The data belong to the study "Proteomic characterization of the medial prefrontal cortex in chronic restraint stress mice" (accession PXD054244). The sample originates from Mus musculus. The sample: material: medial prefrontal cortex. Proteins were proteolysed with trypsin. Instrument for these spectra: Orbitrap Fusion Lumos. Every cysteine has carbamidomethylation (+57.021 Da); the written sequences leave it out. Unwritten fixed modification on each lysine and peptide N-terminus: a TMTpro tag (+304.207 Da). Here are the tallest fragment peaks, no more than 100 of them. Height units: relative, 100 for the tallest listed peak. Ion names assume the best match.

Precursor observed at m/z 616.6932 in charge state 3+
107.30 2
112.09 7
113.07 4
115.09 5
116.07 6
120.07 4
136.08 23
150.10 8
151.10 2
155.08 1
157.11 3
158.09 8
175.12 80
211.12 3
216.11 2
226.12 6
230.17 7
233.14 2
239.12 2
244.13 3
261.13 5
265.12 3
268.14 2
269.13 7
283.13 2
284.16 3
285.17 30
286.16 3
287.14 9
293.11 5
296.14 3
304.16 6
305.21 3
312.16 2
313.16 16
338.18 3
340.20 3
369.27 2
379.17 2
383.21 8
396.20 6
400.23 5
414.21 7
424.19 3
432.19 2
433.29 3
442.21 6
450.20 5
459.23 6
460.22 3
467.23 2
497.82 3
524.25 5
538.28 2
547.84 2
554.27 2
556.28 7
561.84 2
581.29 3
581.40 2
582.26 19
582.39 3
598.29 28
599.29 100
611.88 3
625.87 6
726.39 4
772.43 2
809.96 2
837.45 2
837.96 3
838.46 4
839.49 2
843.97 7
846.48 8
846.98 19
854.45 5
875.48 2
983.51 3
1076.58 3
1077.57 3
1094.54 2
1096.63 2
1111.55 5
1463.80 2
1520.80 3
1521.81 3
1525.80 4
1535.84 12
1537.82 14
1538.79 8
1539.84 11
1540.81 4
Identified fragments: 175.12 [y1]; 285.17 [y3-H2O]; 383.21 [y4-NH3]; 158.09 [y1-NH3]; 556.28 [y10(2+)]; 112.09 [imm R-NH3]; 625.87 [b5(2+)]; 226.12 [internal PGA]; 1111.55 [y10]; 400.23 [y4]; 854.45 [y8]; 726.39 [y7]; 497.82 [b3(2+)]; 983.51 [y9]; 157.11 [y1-H2O]; 433.29 [b2(2+)]; 305.21 [tag ion]; 1094.54 [y10-NH3]; 369.27 [b1(2+)]; 561.84 [b4(2+)]
Best hit: KQEQQPTPGAR, probability 0.99
Calculated monoisotopic mass: 1847.0510 Da; Share of listed intensity explained: 29%; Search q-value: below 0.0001; Source protein: Inactive dipeptidyl peptidase 10 (Dpp10, Q6NXK7); Organism: Mus musculus; Order not shown by the fragments: P6-T7, P8-A10